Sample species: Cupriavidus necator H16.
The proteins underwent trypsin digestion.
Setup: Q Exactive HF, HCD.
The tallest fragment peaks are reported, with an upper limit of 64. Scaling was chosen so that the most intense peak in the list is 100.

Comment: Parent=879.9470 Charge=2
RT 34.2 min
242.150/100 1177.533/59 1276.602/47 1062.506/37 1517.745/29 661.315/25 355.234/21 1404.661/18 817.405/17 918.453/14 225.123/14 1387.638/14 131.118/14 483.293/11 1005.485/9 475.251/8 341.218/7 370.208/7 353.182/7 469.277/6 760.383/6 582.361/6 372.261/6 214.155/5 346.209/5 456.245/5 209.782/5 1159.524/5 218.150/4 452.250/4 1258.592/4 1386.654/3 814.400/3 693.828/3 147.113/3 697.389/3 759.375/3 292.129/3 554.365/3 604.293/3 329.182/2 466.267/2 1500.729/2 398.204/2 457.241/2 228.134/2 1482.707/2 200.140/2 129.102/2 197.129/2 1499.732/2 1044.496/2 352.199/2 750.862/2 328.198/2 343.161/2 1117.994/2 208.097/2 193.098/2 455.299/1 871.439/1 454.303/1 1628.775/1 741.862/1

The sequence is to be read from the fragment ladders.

The precursor m/z of 879.9470 at charge 2+ translates to a neutral mass of 1757.879 Da.

The y ions, taken from the C-terminus, build up from water plus a proton (19.018):
y1 147.113: +128.095 = K
y2 218.150: +71.037 = A
y3 346.209: +128.059 = Q
y4 475.251: +129.042 = E
y5 604.293: +129.042 = E
y6 661.315: +57.022 = G
y7 760.383: +99.068 = V
y8 817.405: +57.022 = G
y9 918.453: +101.048 = T
y10 1005.485: +87.032 = S
y11 1062.506: +57.021 = G
y12 1177.533: +115.027 = D
y13 1276.602: +99.069 = V
y14 1404.661: +128.059 = Q
y15 1517.745: +113.084 = L/I
The whole peptide (MH+) lies 241.14 above the last y ion, matching a mass that would fit L/I + Q

b series from the N-terminal end, starting value H+ (1.007):
b2 242.150: +241.143 = a mass that would fit L/I + Q
b3 355.234: +113.084 = L/I
b4 483.293: +128.059 = Q
b5 582.361: +99.068 = V
b6 697.389: +115.028 = D

Sequence with mass gaps: (241.143 Da)LQVDGSTGVGEEQAK. I and L are not distinguished.

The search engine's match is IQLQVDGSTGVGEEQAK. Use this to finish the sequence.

The gap of 241.143 is IQ, calculated 241.143.
Calculated mass 1757.880 Da; observed 1757.879 Da.

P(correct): 0.99
Peak identities: 147.11 (y1); 218.15 (y2); 346.21 (y3); 475.25 (y4); 604.29 (y5); 661.32 (y6); 760.38 (y7); 817.41 (y8); 918.45 (y9); 1005.49 (y10); 1062.51 (y11); 1177.53 (y12); 1276.60 (y13); 1404.66 (y14); 1517.75 (y15); 759.38 (y15++); 242.15 (b2); 355.23 (b3); 483.29 (b4); 582.36 (b5); 697.39 (b6); 129.10 (y1-H2O); 200.14 (y2-H2O); 328.20 (y3-H2O); 329.18 (y3-NH3); 457.24 (y4-H2O); 1044.50 (y11-H2O); 1159.52 (y12-H2O); 1258.59 (y13-H2O); 1386.65 (y14-H2O); 1387.64 (y14-NH3); 693.83 (y14-H2O++); 1499.73 (y15-H2O); 1500.73 (y15-NH3); 750.86 (y15-NH3++); 1628.78 (y16-NH3); 814.40 (y16-H2O++); 225.12 (b2-NH3); 466.27 (b4-NH3); 214.16 (a2); 455.30 (a4); 554.37 (a5); 871.44 (parent-NH3++); 228.13 (int(QV)); 341.22 (int(LQV)); 343.16 (int(QVD)); 370.21 (int(QLQ)); 456.25 (int(LQVD)); 469.28 (int(QLQV))